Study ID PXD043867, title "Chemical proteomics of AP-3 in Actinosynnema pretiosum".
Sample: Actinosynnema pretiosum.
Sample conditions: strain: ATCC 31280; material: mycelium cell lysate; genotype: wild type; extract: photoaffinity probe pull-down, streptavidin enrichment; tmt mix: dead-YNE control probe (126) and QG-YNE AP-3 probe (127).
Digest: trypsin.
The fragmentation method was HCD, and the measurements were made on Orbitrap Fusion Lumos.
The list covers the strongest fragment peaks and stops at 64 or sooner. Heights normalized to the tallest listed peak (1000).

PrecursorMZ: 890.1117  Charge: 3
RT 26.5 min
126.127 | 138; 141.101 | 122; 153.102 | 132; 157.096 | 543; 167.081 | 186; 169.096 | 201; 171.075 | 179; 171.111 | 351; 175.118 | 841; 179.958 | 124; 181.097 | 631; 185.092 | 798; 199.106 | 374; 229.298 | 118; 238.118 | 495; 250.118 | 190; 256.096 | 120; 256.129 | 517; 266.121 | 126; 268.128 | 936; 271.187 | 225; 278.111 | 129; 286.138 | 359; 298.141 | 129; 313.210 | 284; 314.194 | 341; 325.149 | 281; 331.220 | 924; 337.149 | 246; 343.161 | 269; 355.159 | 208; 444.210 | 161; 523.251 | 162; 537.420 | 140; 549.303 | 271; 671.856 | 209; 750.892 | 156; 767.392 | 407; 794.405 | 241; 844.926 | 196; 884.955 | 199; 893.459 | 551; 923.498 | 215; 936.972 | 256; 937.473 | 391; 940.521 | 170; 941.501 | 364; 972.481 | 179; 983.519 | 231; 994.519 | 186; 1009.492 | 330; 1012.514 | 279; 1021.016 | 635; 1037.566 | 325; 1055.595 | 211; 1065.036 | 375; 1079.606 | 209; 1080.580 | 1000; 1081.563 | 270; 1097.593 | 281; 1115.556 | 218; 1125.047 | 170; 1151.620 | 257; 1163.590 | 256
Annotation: y1 +R 175.118; y2 +R 331.220; y10 1097.593; y10²⁺ 549.303; y13²⁺ +SSA 671.856; y15²⁺ +SA 750.892; y16²⁺ +S 794.405; y17²⁺ +T 844.926; y18²⁺ +P 893.459; y19²⁺ +S 936.972; y20²⁺ +A 972.481; y21²⁺ +P 1021.016; y24²⁺ +PTS 1163.590; b3 +GTP 256.129; b4 +S 343.161; y2-H2O 313.210; y2-NH3 314.194; y9-NH3 983.519; y10-H2O 1079.606; y10-NH3 1080.580; y11-NH3 1151.620; y18-NH3²⁺ 884.955; y21-NH3²⁺ 1012.514; b3-H2O 238.118; b4-H2O 325.149; b6-H2O 523.251; internal PA-CO 141.101; internal PS-CO 157.096; internal PS-H2O 167.081; internal PA 169.096; internal TP-CO 171.111; internal TP-H2O 181.097; internal PS 185.092; internal TP 199.106; internal TPS-H2O 268.128; internal TPS 286.138; internal PTSSA 444.210; y19²⁺ 13C 937.473
Candidate: GTPSPTSPASPTSSASSAPPLTTAADRR - 90%
Elemental formula: C110H182N34O43; Calculated monoisotopic mass: 2667.3100 Da; Cleavages seen: 13 of 27; From protein: SRPBCC domain-containing protein (KCV87_25035, A0AA45L3E4); Location: 3-30; Protein's organism: Actinosynnema pretiosum; Termini: one end was not made by the enzyme